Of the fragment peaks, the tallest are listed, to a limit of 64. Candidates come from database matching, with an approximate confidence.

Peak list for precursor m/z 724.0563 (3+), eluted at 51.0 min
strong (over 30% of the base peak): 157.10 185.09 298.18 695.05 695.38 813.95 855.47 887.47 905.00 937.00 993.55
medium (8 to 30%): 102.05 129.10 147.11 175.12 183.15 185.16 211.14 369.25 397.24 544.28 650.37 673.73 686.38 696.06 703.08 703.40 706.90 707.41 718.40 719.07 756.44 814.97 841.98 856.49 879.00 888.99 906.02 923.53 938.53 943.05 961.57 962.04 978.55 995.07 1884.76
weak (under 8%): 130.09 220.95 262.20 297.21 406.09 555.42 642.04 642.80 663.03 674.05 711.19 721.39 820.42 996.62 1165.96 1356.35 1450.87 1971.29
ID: SPLVM(ox)DVLNIQGVQRSLER, 90%
Error: -4.8 ppm
Intensity explained: 62%
Cleavages seen: 8 of 18
Source protein: Cytoplasmic dynein 1 heavy chain 1 (DYNC1H1, Q14204)
Location: 1585-1603
Observed mass: 2169.147 Da
Order not shown by the fragments: L8-E18
What each peak is:
m/z 175.12: y1+ +R
m/z 706.90: y12++
m/z 756.44: y13++ +V
m/z 813.95: y14++ +D
m/z 887.47: y15++ +M(ox)
m/z 937.00: y16++ +V
m/z 993.55: y17++ +L
m/z 695.05: y18+++ +P
m/z 185.09: b2+ +SP
m/z 298.18: b3+ +L
m/z 397.24: b4+ +V
m/z 544.28: b5+ +M(ox)
m/z 905.00: y16-CH4SO++
m/z 157.10: a2+
m/z 369.25: a4+
m/z 183.15: int. PL-CO
m/z 211.14: int. PL
m/z 102.05: imm. E
m/z 695.38: y18+++ isotope
m/z 707.41: y12++ isotope

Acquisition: The sample derives from Homo sapiens. Digestion: trypsin. The data were collected using HCD fragmentation.